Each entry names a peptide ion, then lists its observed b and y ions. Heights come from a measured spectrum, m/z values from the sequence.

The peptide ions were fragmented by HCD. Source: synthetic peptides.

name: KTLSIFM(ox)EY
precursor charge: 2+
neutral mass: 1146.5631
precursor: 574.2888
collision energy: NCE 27
m/z 182.081 intensidad 999 (y(1))
m/z 230.150 intensidad 92 (b(2))
m/z 311.124 intensidad 207 (y(2))
m/z 343.234 intensidad 230 (b(3))
m/z 345.713 intensidad 92 (b(6)++)
m/z 419.231 intensidad 264 (b(7)++)
m/z 430.266 intensidad 126 (b(4))
m/z 458.159 intensidad 413 (y(3))
m/z 483.752 intensidad 92 (b(8)++)
m/z 543.350 intensidad 746 (b(5))
m/z 605.228 intensidad 413 (y(4))
m/z 690.419 intensidad 746 (b(6))
m/z 718.312 intensidad 57 (y(5))
m/z 805.344 intensidad 57 (y(6))
m/z 837.454 intensidad 689 (b(7))
m/z 918.428 intensidad 34 (y(7))
m/z 966.496 intensidad 987 (b(8))

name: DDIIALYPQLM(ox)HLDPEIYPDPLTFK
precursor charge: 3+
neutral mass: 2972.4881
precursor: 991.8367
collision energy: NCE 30
m/z 147.113 intensidad 20 (y(1))
m/z 231.061 intensidad 140 (b(2))
m/z 294.181 intensidad 160 (y(2))
m/z 344.145 intensidad 709 (b(3))
m/z 395.229 intensidad 160 (y(3))
m/z 457.229 intensidad 290 (b(4))
m/z 508.313 intensidad 10 (y(4))
m/z 528.266 intensidad 470 (b(5))
m/z 605.366 intensidad 999 (y(5))
m/z 641.350 intensidad 130 (b(6))
m/z 660.348 intensidad 20 (y(11)++)
m/z 720.393 intensidad 20 (y(6))
m/z 804.414 intensidad 40 (b(7))
m/z 817.445 intensidad 340 (y(7))
m/z 842.933 intensidad 20 (y(14)++)
m/z 916.450 intensidad 20 (y(15)++)
m/z 980.509 intensidad 200 (y(8))
m/z 1085.548 intensidad 370 (y(18)++)
m/z 1093.593 intensidad 40 (y(9))
m/z 1127.559 intensidad 40 (b(19)++)
m/z 1167.080 intensidad 150 (y(19)++)
m/z 1223.622 intensidad 50 (y(20)++)
m/z 1259.140 intensidad 80 (y(21)++)
m/z 1289.645 intensidad 60 (b(11))
m/z 1315.682 intensidad 20 (y(22)++)
m/z 1319.688 intensidad 370 (y(11))
m/z 1434.715 intensidad 90 (y(12))
m/z 1547.799 intensidad 50 (y(13))
m/z 1684.858 intensidad 20 (y(14))

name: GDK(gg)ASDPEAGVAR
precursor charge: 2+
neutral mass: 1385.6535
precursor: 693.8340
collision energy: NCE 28
m/z 175.119 intensidad 40 (y(1))
m/z 246.156 intensidad 80 (y(2))
m/z 345.224 intensidad 20 (y(3))
m/z 402.246 intensidad 90 (y(4))
m/z 415.194 intensidad 330 (b(3))
m/z 473.283 intensidad 80 (y(5))
m/z 486.231 intensidad 320 (b(4))
m/z 573.263 intensidad 90 (b(5))
m/z 602.326 intensidad 20 (y(6))
m/z 607.810 intensidad 350 (y(11)++)
m/z 665.323 intensidad 110 (y(12)++)
m/z 688.290 intensidad 270 (b(6))
m/z 699.378 intensidad 999 (y(7))
m/z 814.405 intensidad 230 (y(8))
m/z 901.437 intensidad 679 (y(9))
m/z 914.385 intensidad 30 (b(8))
m/z 972.474 intensidad 500 (y(10))
m/z 985.422 intensidad 40 (b(9))
m/z 1042.444 intensidad 10 (b(10))
m/z 1141.512 intensidad 40 (b(11))
m/z 1212.549 intensidad 20 (b(12))

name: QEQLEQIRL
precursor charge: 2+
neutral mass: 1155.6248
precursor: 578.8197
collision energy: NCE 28
m/z 132.102 intensidad 31 (y(1))
m/z 258.108 intensidad 277 (b(2))
m/z 288.203 intensidad 415 (y(2))
m/z 386.167 intensidad 123 (b(3))
m/z 386.240 intensidad 31 (y(6)++)
m/z 401.287 intensidad 277 (y(3))
m/z 450.269 intensidad 46 (y(7)++)
m/z 499.251 intensidad 31 (b(4))
m/z 513.272 intensidad 261 (b(8)++)
m/z 529.346 intensidad 615 (y(4))
m/z 628.294 intensidad 15 (b(5))
m/z 658.388 intensidad 999 (y(5))
m/z 771.472 intensidad 615 (y(6))
m/z 899.531 intensidad 522 (y(7))
m/z 1028.573 intensidad 92 (y(8))

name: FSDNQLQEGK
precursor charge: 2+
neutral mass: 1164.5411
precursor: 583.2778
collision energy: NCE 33
m/z 147.113 intensidad 150 (y(1))
m/z 204.134 intensidad 759 (y(2))
m/z 235.108 intensidad 470 (b(2))
m/z 333.177 intensidad 659 (y(3))
m/z 350.135 intensidad 110 (b(3))
m/z 408.714 intensidad 20 (y(7)++)
m/z 461.235 intensidad 709 (y(4))
m/z 464.178 intensidad 220 (b(4))
m/z 509.744 intensidad 10 (y(9)++)
m/z 574.320 intensidad 909 (y(5))
m/z 592.236 intensidad 140 (b(5))
m/z 702.378 intensidad 270 (y(6))
m/z 705.320 intensidad 50 (b(6))
m/z 816.421 intensidad 480 (y(7))
m/z 931.448 intensidad 899 (y(8))
m/z 1018.480 intensidad 999 (y(9))

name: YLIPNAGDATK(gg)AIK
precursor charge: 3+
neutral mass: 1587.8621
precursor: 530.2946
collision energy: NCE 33
m/z 147.113 intensidad 140 (y(1))
m/z 260.197 intensidad 70 (y(2))
m/z 277.155 intensidad 739 (b(2))
m/z 331.234 intensidad 90 (y(3))
m/z 337.713 intensidad 20 (y(5)++)
m/z 373.232 intensidad 20 (y(6)++)
m/z 390.239 intensidad 60 (b(3))
m/z 430.745 intensidad 10 (y(7)++)
m/z 459.256 intensidad 20 (y(8)++)
m/z 487.292 intensidad 20 (b(4))
m/z 494.775 intensidad 20 (y(9)++)
m/z 551.796 intensidad 50 (y(10)++)
m/z 573.372 intensidad 120 (y(4))
m/z 600.323 intensidad 999 (y(11)++)
m/z 601.334 intensidad 160 (b(5))
m/z 656.865 intensidad 230 (y(12)++)
m/z 674.420 intensidad 160 (y(5))
m/z 745.457 intensidad 160 (y(6))
m/z 844.420 intensidad 10 (b(8))
m/z 860.484 intensidad 120 (y(7))
m/z 917.505 intensidad 210 (y(8))
m/z 988.542 intensidad 180 (y(9))
m/z 1102.585 intensidad 140 (y(10))
m/z 1199.638 intensidad 40 (y(11))

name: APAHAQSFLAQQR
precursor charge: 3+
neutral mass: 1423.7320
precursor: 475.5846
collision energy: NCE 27
m/z 169.097 intensidad 20 (b(2))
m/z 175.119 intensidad 40 (y(1))
m/z 216.122 intensidad 20 (y(3)++)
m/z 251.640 intensidad 60 (y(4)++)
m/z 288.648 intensidad 20 (b(6)++)
m/z 303.178 intensidad 90 (y(2))
m/z 308.182 intensidad 70 (y(5)++)
m/z 332.164 intensidad 30 (b(7)++)
m/z 377.193 intensidad 40 (b(4))
m/z 381.716 intensidad 10 (y(6)++)
m/z 405.698 intensidad 70 (b(8)++)
m/z 431.236 intensidad 300 (y(3))
m/z 448.230 intensidad 60 (b(5))
m/z 462.240 intensidad 30 (b(9)++)
m/z 502.273 intensidad 999 (y(4))
m/z 576.289 intensidad 60 (b(6))
m/z 593.310 intensidad 30 (y(10)++)
m/z 615.357 intensidad 509 (y(5))
m/z 628.828 intensidad 50 (y(11)++)
m/z 663.321 intensidad 130 (b(7))
m/z 677.355 intensidad 100 (y(12)++)
m/z 762.426 intensidad 50 (y(6))
m/z 810.389 intensidad 200 (b(8))
m/z 849.458 intensidad 40 (y(7))
m/z 923.473 intensidad 40 (b(9))
m/z 1048.553 intensidad 10 (y(9))